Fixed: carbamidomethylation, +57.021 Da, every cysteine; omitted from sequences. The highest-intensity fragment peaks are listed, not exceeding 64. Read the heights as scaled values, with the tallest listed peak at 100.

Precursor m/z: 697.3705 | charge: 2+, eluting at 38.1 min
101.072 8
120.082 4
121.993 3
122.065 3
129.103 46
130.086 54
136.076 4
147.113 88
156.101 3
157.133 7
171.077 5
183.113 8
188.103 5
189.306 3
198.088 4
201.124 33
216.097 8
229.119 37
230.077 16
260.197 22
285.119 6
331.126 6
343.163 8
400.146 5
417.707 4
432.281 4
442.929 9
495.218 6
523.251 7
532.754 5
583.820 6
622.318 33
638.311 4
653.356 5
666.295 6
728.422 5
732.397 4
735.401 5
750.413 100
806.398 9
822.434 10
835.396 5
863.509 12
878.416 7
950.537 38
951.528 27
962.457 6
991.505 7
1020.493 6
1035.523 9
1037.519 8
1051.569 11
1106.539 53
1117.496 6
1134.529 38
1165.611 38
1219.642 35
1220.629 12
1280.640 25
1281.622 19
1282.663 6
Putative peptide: unidentified
Neutral mass: 1392.726 Da

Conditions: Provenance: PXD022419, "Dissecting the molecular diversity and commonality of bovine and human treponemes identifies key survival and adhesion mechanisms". Conditions of this sample: material: cell pellet. The proteins had been digested by trypsin. Note that the instrument was Q Exactive.